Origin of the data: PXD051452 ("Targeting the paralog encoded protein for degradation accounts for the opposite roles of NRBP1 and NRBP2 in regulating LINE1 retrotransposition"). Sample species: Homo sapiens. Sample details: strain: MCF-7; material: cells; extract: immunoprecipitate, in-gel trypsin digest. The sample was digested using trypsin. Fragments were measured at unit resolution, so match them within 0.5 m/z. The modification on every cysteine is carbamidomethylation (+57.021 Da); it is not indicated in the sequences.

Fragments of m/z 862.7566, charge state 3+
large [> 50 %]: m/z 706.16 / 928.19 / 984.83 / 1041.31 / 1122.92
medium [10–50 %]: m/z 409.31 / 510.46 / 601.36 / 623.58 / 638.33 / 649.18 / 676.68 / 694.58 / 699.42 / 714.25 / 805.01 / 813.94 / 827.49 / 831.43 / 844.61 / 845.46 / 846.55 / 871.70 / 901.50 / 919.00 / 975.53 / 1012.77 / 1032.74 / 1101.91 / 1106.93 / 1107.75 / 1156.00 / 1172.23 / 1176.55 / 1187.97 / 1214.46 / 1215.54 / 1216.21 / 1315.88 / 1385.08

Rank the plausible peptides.
- GVSVYILLDESNFNHFLNM[Oxidation]TEK (confidence 0.99)

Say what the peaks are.
601.36 → b6-H2O
638.33 → y5
694.58 → y17+++
706.16 → y11++
813.94 → y13++
827.49 → b8-H2O
844.61 → b15++
871.70 → y14++
928.19 → y15++
984.83 → y16++
1041.31 → y17++
1122.92 → y18++
1156.00 → b20++
1172.23 → y19++
1176.55 → b11
1215.54 → y20++

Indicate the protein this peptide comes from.
Protein FAM83B (FAM83B, Q5T0W9), residues 173 to 194.